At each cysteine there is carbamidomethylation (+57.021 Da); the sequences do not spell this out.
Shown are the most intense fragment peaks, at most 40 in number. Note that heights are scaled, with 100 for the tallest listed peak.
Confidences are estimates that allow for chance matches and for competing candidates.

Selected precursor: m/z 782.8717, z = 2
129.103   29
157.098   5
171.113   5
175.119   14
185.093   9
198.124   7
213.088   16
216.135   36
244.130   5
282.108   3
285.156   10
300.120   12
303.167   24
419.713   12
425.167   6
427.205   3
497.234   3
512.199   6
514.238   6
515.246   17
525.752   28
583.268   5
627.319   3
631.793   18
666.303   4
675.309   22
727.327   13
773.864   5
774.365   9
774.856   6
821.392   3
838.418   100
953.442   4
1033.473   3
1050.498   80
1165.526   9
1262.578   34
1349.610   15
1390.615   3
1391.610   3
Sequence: SKSPDPDPNLSHDR
Probability: 99%
PTMs: none | Share of listed intensity explained: 91% | Bonds covered: 10 of 13 | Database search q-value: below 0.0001 | Protein match: Synaptopodin-2 (SYNPO2, Q9UMS6) | Position in protein: 224-237 | Measured neutral mass: 1563.729 Da | Order not shown by the fragments: S1-K2, P8-N9, H12-D13
Assignments: 838.418 is y7, 1050.498 is y9, 216.135 is b2, 1262.578 is y11, 525.752 is y9++, 303.167 is b3, 675.309 is y12++, 631.793 is y11++, 515.246 is b5, 213.088 is PD internal, 1349.610 is y12, 175.119 is y1, 727.327 is b7, 419.713 is y7++, 300.120 is SPD internal, 285.156 is b3-H2O, 1165.526 is y10, 774.365 is prec-NH3++, 185.093 is SP internal, 198.124 is b2-H2O, 514.238 is y4, 425.167 is PDPD internal, 583.268 is y10++, 773.864 is prec-H2O++, 157.098 is SP-CO internal, 953.442 is y8, 666.303 is y12-H2O++, 282.108 is SPD-H2O internal, 1391.610 is b13 M+1, 627.319 is y5, 821.392 is y7-NH3, 1390.615 is b13, 1033.473 is y9-NH3, 427.205 is y3, 497.234 is b5-H2O

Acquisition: This one is from Homo sapiens. The study characterises the protein content of stress granules in a neural human cell model carrying wild-type FUS or the ALS-linked FUS P525L mutant. Stress granules induced by arsenite were immunoprecipitated through GFP-tagged G3BP1, with beads-only controls, in triplicate. The sample was digested using trypsin. MS/MS on Orbitrap Exploris 480, fragmentation by HCD.